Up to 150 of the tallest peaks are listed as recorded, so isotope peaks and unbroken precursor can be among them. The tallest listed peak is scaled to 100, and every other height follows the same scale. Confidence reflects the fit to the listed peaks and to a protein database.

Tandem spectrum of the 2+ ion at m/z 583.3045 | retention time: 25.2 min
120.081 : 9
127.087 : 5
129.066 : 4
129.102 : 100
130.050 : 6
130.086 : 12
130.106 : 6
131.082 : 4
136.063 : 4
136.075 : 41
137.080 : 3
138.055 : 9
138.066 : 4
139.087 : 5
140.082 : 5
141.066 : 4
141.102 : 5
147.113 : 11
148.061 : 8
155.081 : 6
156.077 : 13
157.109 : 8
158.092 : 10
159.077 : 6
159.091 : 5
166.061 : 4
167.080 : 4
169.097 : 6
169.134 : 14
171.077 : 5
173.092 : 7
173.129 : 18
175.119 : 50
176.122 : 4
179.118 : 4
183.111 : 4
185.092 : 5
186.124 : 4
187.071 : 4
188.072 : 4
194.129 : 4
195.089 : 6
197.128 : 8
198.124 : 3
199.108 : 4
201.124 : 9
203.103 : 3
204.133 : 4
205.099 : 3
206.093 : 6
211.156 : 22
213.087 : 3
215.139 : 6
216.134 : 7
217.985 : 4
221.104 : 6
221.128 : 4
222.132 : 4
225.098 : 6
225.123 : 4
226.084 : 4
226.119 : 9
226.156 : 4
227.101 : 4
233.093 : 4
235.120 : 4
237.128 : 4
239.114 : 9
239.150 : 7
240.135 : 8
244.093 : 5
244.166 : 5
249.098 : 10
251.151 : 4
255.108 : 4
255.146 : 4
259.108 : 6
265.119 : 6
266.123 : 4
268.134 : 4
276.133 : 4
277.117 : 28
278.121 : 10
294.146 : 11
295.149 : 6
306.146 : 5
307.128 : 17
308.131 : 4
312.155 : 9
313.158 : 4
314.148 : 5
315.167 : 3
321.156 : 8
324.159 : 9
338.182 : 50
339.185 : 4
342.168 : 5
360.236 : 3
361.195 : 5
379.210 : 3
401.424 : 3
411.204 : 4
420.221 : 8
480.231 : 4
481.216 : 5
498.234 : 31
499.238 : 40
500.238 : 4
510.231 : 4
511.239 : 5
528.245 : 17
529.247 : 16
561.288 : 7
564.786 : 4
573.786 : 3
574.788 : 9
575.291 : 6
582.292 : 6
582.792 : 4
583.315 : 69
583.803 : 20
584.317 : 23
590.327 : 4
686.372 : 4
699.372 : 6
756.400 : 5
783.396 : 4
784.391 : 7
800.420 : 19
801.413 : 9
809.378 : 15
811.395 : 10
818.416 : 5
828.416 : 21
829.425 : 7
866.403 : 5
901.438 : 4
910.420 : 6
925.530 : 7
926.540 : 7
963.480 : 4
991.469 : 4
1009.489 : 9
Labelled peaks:
175.119  y1
338.182  y2
809.378  y7
910.420  y8
1009.489  y9
699.372  b7
828.416  b8
991.469  b9
157.109  y1-H2O
158.092  y1-NH3
321.156  y2-NH3
239.150  b2-NH3
811.395  b8-NH3
800.420  a8
963.480  a9
574.788  prec-NH3^2
136.075  Imm-Y
137.080  Imm-Y 13C
176.122  y1 13C
339.185  y2 13C
575.291  prec-NH3^2 13C
829.425  b8 13C
Likeliest peptide: RVTPSTGEYR [0.99]
Calculated mass: 1164.5887 Da; Mass error: +4.9 ppm; Explained intensity: 23%; Cleavages seen: 6 of 9; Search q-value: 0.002; Measured neutral mass: 1164.594 Da; Residues whose order the peaks leave open: P4-G7

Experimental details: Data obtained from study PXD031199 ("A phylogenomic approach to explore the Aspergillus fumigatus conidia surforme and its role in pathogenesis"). Experimental condition: material: conidial surface peptides (trypsin shaving); medium: potato dextrose agar. Enzymatic digestion was performed using trypsin. Acquired on Q Exactive HF.